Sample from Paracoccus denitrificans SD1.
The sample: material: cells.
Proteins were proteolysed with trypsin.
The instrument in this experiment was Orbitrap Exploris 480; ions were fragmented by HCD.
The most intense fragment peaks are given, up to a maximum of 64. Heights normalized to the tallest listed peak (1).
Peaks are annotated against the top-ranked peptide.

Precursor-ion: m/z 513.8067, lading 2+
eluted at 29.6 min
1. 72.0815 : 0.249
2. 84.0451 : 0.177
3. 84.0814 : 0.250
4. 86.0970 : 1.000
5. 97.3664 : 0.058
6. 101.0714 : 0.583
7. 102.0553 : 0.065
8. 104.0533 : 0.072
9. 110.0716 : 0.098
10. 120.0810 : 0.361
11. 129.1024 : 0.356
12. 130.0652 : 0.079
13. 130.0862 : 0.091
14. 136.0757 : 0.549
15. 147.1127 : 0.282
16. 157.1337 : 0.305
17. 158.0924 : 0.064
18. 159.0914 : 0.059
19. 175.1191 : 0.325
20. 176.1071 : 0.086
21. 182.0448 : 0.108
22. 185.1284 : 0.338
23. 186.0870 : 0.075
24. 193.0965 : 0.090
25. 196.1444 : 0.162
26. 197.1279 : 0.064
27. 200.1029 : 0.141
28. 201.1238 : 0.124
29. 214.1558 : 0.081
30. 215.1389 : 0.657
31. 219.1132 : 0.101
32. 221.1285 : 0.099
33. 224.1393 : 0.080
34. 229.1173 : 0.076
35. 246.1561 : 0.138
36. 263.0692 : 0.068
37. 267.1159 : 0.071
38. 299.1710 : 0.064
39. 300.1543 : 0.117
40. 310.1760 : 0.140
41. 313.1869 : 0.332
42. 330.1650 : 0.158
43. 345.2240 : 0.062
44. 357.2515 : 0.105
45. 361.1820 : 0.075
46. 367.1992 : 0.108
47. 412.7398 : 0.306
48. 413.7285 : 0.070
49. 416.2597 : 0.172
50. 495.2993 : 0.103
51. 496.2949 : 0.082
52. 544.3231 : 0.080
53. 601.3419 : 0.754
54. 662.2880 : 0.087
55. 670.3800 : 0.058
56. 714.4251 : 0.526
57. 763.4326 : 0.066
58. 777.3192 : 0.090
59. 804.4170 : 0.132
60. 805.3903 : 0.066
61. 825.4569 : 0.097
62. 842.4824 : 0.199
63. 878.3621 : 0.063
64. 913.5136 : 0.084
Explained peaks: 175.1191 y1, 246.1561 y2, 345.2240 y3, 416.2597 y4, 544.3231 y5, 601.3419 y6, 714.4251 y7, 842.4824 y8, 913.5136 y9, 185.1284 b2, 313.1869 b3, 158.0924 y1-17, 825.4569 y8-17, 157.1337 a2, 186.0870 int(GQ), 200.1029 int(AQ), 299.1710 int(QLG), 72.0815 imm(V), 84.0451 imm(Q-17), 86.0970 imm(L/I), 101.0714 imm(Q)
Plausible peptides:
  LAQLGQAVAR (99%)
Elemental formula: C44H79N15O13
Mass error: +0.7 ppm
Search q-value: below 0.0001
Taxon: Paracoccus denitrificans
Precursor neutral mass: 1025.599 Da